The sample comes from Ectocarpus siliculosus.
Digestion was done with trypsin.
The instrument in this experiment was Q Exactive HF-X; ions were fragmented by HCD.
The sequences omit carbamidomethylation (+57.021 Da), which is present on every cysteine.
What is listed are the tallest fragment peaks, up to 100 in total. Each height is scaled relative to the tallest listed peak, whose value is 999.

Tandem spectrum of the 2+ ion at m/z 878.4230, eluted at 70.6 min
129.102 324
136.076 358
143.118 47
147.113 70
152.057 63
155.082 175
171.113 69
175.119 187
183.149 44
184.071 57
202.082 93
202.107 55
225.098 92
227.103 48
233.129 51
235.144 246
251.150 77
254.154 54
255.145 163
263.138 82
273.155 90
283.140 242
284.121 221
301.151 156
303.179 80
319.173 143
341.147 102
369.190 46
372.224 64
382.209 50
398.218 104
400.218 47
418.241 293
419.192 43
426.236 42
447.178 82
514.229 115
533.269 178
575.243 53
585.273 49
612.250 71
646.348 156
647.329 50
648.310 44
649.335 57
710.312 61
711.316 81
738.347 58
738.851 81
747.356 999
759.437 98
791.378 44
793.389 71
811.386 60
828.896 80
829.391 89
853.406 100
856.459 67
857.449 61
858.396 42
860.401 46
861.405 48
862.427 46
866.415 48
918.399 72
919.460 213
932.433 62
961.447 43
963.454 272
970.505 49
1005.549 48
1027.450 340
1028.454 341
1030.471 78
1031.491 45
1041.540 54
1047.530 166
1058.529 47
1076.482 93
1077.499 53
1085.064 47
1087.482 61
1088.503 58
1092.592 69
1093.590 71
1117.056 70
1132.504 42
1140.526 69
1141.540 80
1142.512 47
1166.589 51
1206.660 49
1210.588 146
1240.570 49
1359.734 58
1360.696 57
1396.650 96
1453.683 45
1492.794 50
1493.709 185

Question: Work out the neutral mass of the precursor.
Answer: It is 1754.831 Da, since (m/z − 1.00728) × 2 gives that value.

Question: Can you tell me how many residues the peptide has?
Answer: A total of 15 residues.

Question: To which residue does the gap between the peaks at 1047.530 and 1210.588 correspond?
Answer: It works out to 163.058, which fits tyrosine (Y) (residue mass 163.063).

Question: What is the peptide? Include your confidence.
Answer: VYPGEYQCLLDVGSR
How sure: very high, 99%

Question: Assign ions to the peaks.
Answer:
  136.076 imm Y
  175.119 y1
  235.144 a2
  263.138 b2
  319.173 y3
  418.241 y4
  533.269 y5
  575.243 int PGEYQ
  646.348 y6
  738.347 y13-H2O^2+
  738.851 y13-NH3^2+
  747.356 y13^2+
  759.437 y7
  828.896 y14^2+
  829.391 y14^2+ isotope
  919.460 y8
  1047.530 y9
  1210.588 y10
  1396.650 y12
  1493.709 y13
Likely co-fragmented peptide: GGSVVSLTYIASEKVIPGYGGGM(ox)SSAK/3 at m/z 877.78, with y1 147.113, b3 202.082, b4 301.151, b5 400.218, y8 710.312, y11 1027.450